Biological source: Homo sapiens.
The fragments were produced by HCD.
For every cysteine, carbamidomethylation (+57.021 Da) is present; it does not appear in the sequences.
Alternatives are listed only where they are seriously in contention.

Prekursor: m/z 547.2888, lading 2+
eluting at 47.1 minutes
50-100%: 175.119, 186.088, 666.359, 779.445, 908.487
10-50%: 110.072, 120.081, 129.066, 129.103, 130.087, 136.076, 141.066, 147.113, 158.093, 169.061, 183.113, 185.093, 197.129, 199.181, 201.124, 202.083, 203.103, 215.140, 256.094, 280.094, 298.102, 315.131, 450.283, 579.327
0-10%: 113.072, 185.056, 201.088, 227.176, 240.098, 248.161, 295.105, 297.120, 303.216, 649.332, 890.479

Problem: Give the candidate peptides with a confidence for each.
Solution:
  NAEISQ[Deamidated]FKR, probability 0.99

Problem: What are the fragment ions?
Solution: immonium F 120.081, a_2+ 158.093, b_2-NH3+ 169.061, y_1+ 175.119, IS-H2O internal 183.113, b_2+ 186.088, AE internal 201.088, IS internal 201.124, b_3-H2O+ 297.120, b_3-NH3+ 298.102, y_2+ 303.216, b_3+ 315.131, y_3+ 450.283, y_4+ 579.327, y_5-NH3+ 649.332, y_5+ 666.359, y_6+ 779.445, y_7-H2O+ 890.479, y_7+ 908.487

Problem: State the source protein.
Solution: Guanylate-binding protein 6 (GBP6, Q6ZN66), residues 572 to 580.

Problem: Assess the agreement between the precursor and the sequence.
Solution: Theory gives m/z 547.2855; the error is then +6.1 ppm.